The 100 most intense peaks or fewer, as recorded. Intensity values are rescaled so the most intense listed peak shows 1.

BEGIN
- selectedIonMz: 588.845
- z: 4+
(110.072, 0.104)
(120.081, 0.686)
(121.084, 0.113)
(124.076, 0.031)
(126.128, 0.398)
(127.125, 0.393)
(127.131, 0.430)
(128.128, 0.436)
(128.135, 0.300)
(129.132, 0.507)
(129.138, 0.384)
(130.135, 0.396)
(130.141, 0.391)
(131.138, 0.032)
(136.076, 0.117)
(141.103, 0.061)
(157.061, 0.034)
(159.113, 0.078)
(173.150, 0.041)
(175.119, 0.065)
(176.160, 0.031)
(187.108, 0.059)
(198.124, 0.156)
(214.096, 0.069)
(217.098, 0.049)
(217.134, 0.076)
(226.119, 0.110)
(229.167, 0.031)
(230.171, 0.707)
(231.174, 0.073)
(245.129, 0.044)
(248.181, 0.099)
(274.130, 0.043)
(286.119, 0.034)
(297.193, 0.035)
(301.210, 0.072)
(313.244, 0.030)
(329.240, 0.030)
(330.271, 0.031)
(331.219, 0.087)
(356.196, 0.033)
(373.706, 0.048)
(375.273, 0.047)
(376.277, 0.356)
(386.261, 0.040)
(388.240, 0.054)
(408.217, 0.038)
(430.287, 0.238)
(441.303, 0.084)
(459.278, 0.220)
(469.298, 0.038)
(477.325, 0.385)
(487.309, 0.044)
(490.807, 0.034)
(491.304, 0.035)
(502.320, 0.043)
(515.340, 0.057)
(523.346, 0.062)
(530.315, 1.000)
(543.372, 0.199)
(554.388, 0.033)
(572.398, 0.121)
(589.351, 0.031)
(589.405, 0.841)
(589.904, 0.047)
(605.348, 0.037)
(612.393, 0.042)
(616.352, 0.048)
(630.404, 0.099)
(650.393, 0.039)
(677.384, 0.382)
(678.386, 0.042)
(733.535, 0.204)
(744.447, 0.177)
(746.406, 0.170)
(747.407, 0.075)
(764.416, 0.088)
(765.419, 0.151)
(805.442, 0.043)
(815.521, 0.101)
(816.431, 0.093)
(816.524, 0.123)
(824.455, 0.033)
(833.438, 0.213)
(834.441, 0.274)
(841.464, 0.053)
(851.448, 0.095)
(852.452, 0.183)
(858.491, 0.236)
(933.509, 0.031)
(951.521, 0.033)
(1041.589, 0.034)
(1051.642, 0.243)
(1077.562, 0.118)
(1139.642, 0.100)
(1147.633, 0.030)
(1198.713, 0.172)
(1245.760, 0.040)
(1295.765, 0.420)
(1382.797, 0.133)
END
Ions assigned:
376.277	y1
733.535	y2
331.219	b1
430.287	b2
543.372	b3
630.404	b4
744.447	b5
858.491	b6
612.393	b4-H2O
841.464	b6-NH3
1041.589	b8-NH3
120.081	Imm-F
230.171	intact tag
126.128	reporter ion
127.125	reporter ion
127.131	reporter ion
128.128	reporter ion
128.135	reporter ion
129.132	reporter ion
129.138	reporter ion
130.135	reporter ion
130.141	reporter ion
131.138	reporter ion
121.084	Imm-F isotope
231.174	intact tag isotope
First choice: (tmt)-TVLSNNLSPFAMDK(tmt)K(tmt)
Match probability: 99%
Elemental formula: C97[13C]12H181N22[15N]3O29S; Monoisotopic mass: 2351.3491 Da; Bonds covered: 8 of 14; From protein: Histone acetyltransferase p300 (EP300, Q09472); Observed mass: 2351.351 Da

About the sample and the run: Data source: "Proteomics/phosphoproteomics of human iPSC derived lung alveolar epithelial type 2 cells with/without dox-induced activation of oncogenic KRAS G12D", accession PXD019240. Biological source: Homo sapiens. The sample: strain: iPSC line with NKX2-1 GFP and SFTPC tdTomato reporters; material: iPSC-derived alveolar epithelial type 2 cells; genotype: doxycycline-inducible KRAS G12D in AAVS1; extract: whole proteome; tmt mix: doxycycline vs vehicle. Proteins were cut into peptides with trypsin. Data acquired on Q Exactive HF-X. Charge deconvolution was applied to those fragments whose charge was readable.